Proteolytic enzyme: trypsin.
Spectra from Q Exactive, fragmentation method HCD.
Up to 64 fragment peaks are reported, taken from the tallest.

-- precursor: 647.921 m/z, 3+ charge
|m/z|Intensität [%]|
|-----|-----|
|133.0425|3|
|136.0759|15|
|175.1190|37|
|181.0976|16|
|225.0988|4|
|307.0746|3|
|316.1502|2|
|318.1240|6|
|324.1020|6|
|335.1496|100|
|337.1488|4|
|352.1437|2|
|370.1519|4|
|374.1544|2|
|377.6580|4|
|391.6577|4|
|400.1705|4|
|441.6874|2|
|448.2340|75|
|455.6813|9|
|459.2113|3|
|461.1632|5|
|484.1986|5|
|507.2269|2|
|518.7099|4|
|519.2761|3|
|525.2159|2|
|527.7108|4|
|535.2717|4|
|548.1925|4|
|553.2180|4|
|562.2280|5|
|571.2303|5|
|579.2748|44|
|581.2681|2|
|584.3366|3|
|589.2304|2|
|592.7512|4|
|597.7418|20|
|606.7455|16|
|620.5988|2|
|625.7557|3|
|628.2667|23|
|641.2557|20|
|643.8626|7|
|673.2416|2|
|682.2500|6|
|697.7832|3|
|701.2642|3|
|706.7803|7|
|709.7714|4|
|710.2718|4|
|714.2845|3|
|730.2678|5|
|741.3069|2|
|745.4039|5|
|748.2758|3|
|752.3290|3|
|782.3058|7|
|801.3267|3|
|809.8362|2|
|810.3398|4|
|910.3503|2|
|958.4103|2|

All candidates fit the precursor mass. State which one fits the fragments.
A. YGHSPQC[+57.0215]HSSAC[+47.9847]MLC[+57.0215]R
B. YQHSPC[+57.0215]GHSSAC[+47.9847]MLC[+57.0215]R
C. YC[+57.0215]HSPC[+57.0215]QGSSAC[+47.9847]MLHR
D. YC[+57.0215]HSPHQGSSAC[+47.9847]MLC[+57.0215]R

D = YC[+57.0215]HSPHQGSSAC[+47.9847]MLC[+57.0215]R.

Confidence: fairly high, 90%
Matched peaks:
ion	m/z
immonium C(cam)	133.0425
immonium Y	136.0759
y1	175.1190
internal-HS	225.0988
y2-17	318.1240
b2	324.1020
y2	335.1496
b6^2	391.6577
y3	448.2340
b7^2	455.6813
internal-HSPH	459.2113
b3	461.1632
b8^2	484.1986
b9-18^2	518.7099
b9^2	527.7108
b4	548.1925
b10-18^2	562.2280
b10^2	571.2303
y4	579.2748
b11-18^2	597.7418
b11^2	606.7455
b12-18^2	673.2416
b12^2	682.2500
y12^2	697.7832
y5	730.2678
y13^2	741.3069
b6	782.3058
y14-17^2	801.3267
y14^2	809.8362
y14^2+i	810.3398
b7	910.3503